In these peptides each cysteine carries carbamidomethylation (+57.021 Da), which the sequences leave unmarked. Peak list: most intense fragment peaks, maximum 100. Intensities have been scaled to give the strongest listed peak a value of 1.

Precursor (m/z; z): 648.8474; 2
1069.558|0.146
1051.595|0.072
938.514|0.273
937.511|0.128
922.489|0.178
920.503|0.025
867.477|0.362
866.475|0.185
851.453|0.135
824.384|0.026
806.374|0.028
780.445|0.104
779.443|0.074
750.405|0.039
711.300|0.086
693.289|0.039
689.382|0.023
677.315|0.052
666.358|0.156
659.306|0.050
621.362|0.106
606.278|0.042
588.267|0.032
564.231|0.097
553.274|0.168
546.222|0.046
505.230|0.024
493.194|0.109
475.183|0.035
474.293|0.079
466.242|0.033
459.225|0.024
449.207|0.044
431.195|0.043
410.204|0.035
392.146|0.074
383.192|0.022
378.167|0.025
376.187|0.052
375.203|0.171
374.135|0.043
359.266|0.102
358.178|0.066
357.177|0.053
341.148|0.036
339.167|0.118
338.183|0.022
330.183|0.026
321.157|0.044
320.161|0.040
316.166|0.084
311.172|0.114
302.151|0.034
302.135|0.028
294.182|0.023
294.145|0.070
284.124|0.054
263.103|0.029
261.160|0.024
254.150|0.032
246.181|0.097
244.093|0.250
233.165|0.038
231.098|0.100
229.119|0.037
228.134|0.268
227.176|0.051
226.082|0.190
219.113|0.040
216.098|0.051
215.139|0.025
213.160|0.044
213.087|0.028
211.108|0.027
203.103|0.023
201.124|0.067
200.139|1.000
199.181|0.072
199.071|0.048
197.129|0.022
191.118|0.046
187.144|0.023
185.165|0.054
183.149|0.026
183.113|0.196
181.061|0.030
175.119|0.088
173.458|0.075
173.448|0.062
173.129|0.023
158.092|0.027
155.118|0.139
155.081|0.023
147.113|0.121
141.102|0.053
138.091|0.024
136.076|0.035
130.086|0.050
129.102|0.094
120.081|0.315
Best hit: NLFATEFDIVK (confidence 0.99)
Monoisotopic mass: 1295.6762 Da
Precursor mass error: +3.2 ppm
Intensity explained: 43%
Cleavages seen: 9 of 10
Protein: NLPA lipoprotein (metQ, D5RAR6)
Protein positions: 153-163
Observed mass: 1295.680 Da
Peak assignments:
120.081 → immonium F
129.102 → y1-18
130.086 → y1-17
147.113 → y1
200.139 → a2
211.108 → b2-17
228.134 → b2
246.181 → y2
284.124 → internal ATE-18
302.135 → internal ATE
302.151 → internal FAT-18
320.161 → internal FAT
358.178 → b3-17
359.266 → y3
374.135 → internal EFD-18
375.203 → b3
376.187 → internal FDI
378.167 → internal TEF
392.146 → internal EFD
449.207 → internal FATE
474.293 → y4
493.194 → internal TEFD
505.230 → internal EFDI
621.362 → y5
659.306 → b6-17
750.405 → y6
806.374 → b7-17
851.453 → y7
922.489 → y8
1069.558 → y9
Probably mixed in: ENLASLLSQYR, 2+, precursor 647.34. Ions: y1 175.119, b2 244.093, y2 338.183, b3 357.177, y3 466.242, y4 553.274, y5 666.358, y6 779.443, y7 866.475, y8 937.511

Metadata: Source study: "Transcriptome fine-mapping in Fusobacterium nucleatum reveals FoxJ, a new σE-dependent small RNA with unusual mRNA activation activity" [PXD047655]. The specimen is from Fusobacterium nucleatum subsp. nucleatum ATCC 23726. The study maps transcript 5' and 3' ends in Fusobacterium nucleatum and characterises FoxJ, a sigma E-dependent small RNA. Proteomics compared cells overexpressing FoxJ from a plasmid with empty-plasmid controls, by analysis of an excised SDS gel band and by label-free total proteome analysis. Sample details: strain: ATCC 23726; material: cells; genome: NZ_CP028109.1. The proteins had been digested by trypsin. Spectra were acquired by HCD fragmentation; the instrument was Orbitrap Fusion.